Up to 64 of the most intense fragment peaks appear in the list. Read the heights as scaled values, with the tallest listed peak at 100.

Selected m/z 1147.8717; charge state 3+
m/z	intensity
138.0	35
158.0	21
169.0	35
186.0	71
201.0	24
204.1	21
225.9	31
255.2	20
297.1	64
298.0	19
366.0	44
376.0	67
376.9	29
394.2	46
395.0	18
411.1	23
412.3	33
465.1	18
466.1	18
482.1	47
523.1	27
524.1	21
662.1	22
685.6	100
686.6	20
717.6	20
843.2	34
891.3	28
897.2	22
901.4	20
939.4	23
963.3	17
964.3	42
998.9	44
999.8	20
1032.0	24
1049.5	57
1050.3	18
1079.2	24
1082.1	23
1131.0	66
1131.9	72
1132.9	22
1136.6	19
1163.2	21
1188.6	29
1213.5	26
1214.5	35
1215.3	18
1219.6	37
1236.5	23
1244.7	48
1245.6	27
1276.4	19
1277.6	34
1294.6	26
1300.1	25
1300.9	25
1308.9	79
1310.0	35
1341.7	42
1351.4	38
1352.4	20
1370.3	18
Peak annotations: 169.0 [b2-H2O], 297.1 [b3-H2O], 376.0 [y4], 411.1 [b4-H2O], 717.6 [y13^2], 891.3 [b16^2], 939.4 [y17^2], 1163.2 [y21^2], 1219.6 [y22^2], 1277.6 [y12]
Best candidate: EGQNANM[Oxidation]ENLYTALQSIDRGEIVNM[Oxidation]LEGSGR (confidence 60%)

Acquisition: Organism(s): Homo sapiens. Sample conditions: run type: fraction series; material: subcutaneous adipose tissue; fraction: gel slice 1. Protein digestion was performed with trypsin. These spectra were measured on Orbitrap Fusion Lumos. Fragment tolerance: 0.5 m/z.